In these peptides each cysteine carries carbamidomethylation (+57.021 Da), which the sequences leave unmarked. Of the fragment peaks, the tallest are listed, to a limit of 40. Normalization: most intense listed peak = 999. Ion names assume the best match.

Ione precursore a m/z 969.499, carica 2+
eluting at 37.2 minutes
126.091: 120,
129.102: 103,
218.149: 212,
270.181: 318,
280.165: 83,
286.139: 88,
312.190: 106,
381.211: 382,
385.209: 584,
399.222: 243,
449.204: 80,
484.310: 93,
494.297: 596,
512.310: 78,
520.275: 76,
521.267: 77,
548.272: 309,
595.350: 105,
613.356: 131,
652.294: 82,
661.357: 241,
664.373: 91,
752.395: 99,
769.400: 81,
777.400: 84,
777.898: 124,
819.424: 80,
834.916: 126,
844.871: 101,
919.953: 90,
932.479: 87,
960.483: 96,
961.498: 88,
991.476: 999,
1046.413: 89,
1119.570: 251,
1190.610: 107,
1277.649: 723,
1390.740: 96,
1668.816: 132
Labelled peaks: y2 +AK at 218.149, y6 at 652.294, y9 +PLE at 991.476, y10 +K at 1119.570, y11 +A at 1190.610, y12 +S at 1277.649, y13 +I at 1390.740, y14^2 +Y at 777.400, y15 +D at 1668.816, y15^2 at 834.916, b2 +(ac)-VK at 270.181, b3 +D at 385.209, b4 +Y at 548.272, b5 +I at 661.357, b7 +SA at 819.424, y1-H2O at 129.102, a4 at 520.275, parent-H2O^2 at 960.483, y14^2+i at 777.898
Putative peptide: (ac)-VKDYISAKPLEMSSEAK (very strong)
Molecular formula: C85H140N20O29S
Calculated mass: 1936.9816 Da
Matched intensity: 62%
Cleavages seen: 9 of 16
Protein match: StAR-related lipid transfer protein 7, mitochondrial (STARD7, Q9NQZ5)
Location: 332-348
Species: Homo sapiens
Order not fixed by the main ion series: V1-K2, P9-E11, M12-E15, A16-K17

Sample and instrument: The sample analysed here came from Homo sapiens. The protease here was trypsin. Precursor fragmentation: HCD.